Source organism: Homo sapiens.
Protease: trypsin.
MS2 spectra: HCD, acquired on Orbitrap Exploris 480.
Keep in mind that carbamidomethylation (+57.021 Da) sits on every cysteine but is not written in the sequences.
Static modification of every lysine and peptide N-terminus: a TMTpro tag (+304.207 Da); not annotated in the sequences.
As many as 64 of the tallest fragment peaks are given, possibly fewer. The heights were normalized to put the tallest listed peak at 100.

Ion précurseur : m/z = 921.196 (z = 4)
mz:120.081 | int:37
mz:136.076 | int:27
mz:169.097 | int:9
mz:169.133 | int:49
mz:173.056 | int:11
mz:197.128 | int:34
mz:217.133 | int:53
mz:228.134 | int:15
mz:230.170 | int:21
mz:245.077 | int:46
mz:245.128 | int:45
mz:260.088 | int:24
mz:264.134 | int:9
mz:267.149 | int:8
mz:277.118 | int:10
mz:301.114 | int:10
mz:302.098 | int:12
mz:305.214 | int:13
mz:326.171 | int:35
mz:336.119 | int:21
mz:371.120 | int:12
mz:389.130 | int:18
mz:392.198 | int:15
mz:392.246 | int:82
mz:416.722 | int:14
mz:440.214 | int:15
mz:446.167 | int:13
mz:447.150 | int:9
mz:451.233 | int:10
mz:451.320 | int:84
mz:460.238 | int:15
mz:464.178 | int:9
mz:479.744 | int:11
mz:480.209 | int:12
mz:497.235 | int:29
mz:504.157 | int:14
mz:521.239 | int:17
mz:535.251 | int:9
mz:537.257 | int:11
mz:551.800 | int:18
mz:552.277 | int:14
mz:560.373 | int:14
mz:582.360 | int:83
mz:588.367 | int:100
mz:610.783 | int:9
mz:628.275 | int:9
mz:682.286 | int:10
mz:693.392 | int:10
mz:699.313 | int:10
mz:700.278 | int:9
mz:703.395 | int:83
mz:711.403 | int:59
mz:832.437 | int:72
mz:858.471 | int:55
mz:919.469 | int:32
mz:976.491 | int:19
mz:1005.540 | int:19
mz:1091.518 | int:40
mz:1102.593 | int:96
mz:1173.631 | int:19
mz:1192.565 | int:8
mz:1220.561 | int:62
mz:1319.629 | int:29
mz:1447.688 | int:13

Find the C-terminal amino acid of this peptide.
Lysine [K].

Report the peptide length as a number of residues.
28 amino acid residues.

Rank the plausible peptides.
SPVDESGDEVQYGDVPVENGMAPFFEMK
Estimated confidence: confident, 99%
Other contenders: none

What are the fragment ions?
| m/z | ion |
|---|---|
| 588.37 | b3 |
| 1102.59 | y6 |
| 451.32 | y1 |
| 703.40 | b4 |
| 582.36 | y2 |
| 392.25 | b1 |
| 832.44 | b5 |
| 1220.56 | b9 |
| 711.40 | y3 |
| 858.47 | y4 |
| 217.13 | internal-PF-CO |
| 169.13 | internal-PV-CO |
| 245.08 | internal-DE |
| 245.13 | internal-PF |
| 1091.52 | b8 |
| 120.08 | immonium F |
| 326.17 | internal-PVE |
| 197.13 | internal-PV |
| 919.47 | b6 |
| 1319.63 | b10 |
| 497.24 | internal-PVENG |
| 136.08 | immonium Y |
| 260.09 | internal-SGD |
| 336.12 | internal-YGD |
| 976.49 | b7 |
| 1173.63 | y7 |
| 1005.54 | y5 |
| 551.80 | y6++ |
| 389.13 | internal-DESG |
| 521.24 | internal-PFFE |
| 440.21 | internal-PVEN |
| 228.13 | internal-VQ |
| 392.20 | internal-PFF |
| 560.37 | a3 |
| 305.21 | whole tag |
| 1447.69 | b11 |
| 302.10 | internal-GDE |
| 173.06 | internal-GD |
| 301.11 | internal-ENG |
| 693.39 | y3-H2O |
| 277.12 | internal-FE |
| 464.18 | internal-QYGD |
| 169.10 | internal-AP |
| 628.28 | internal-PVENGM |
| 1192.57 | a9 |

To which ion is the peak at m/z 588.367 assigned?
m/z 588.367 is b3: the first 3 residues (SPV), charge 1+.

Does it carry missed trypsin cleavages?
None.

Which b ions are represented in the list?
b1, b3, b4, b5, b6, b7, b8, b9, b10 and b11.